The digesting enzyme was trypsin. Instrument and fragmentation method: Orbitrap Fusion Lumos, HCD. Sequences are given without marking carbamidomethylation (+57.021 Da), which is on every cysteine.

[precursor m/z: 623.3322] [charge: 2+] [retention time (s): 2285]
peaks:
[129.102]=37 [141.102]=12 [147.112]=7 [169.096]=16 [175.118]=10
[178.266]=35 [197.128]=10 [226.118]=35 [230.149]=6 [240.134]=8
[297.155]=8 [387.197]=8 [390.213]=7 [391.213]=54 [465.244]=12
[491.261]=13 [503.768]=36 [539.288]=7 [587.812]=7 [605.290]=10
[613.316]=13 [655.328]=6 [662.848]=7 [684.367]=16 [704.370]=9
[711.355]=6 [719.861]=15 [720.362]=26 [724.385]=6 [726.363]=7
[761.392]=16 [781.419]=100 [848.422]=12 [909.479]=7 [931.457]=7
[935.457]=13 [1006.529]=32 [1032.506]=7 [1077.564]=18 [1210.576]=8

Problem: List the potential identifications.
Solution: APAPQPPSIPDR (0.99)

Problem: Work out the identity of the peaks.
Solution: 175.118 (y1+) | 387.197 (y3+) | 684.367 (y6+) | 781.419 (y7+) | 391.213 (y7++) | 909.479 (y8+) | 1006.529 (y9+) | 503.768 (y9++) | 1077.564 (y10+) | 539.288 (y10++) | 587.812 (y11++) | 169.096 (b2+) | 240.134 (b3+) | 465.244 (b5+) | 141.102 (a2+) | 226.118 (int. PQ) | 297.155 (int. APQ)
Probably mixed in: KTPVKEPNSENVDISSGGGVTGWK [z=4] - 147.112 (y1+) | 230.149 (b2+) | 390.213 (y3+) | 491.261 (y4+) | 704.370 (y7+) | 761.392 (y8+) | 848.422 (y9+) | 935.457 (y10+)